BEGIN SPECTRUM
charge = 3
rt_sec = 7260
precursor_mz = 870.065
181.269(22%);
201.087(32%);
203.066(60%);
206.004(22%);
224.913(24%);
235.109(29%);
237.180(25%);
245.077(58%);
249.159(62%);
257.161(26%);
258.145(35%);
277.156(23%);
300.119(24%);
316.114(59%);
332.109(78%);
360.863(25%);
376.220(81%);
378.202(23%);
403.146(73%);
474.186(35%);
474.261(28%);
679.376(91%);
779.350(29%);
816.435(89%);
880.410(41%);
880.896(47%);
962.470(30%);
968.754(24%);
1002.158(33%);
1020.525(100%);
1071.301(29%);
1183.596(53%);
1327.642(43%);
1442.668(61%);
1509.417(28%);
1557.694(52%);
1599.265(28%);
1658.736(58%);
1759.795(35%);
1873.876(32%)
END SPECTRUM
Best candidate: AVSDEAYITTDDGSYGFHGFVTQK
Confidence in the match: 90%
Alternatives: nothing close
Monoisotopic mass: 2607.1765 Da
Matched intensity: 72%
Bonds covered: 11 of 23
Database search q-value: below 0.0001
Residues the ladder does not order: A1-S3, D4-I8, G13-S14, G16-F17, G19-V21, T22-K24
Peak assignments: y3 at 376.22, y6 at 679.38, y7 at 816.44, y9 at 1020.53, y10 at 1183.60, y12 at 1327.64, y13 at 1442.67, y14 at 1557.69, y14(2+) at 779.35, y15 at 1658.74, y16 at 1759.80, b3 at 258.15, y2-18 at 257.16, int EA at 201.09, int SD at 203.07, int AY at 235.11, int DE at 245.08, int YI-28 at 249.16, int YI at 277.16, int DEA at 316.11, int SDE at 332.11, int YIT at 378.20, int SDEA at 403.15

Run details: This one is from Chlorobaculum tepidum TLS. The protease here was trypsin. For these spectra the fragmentation method was HCD.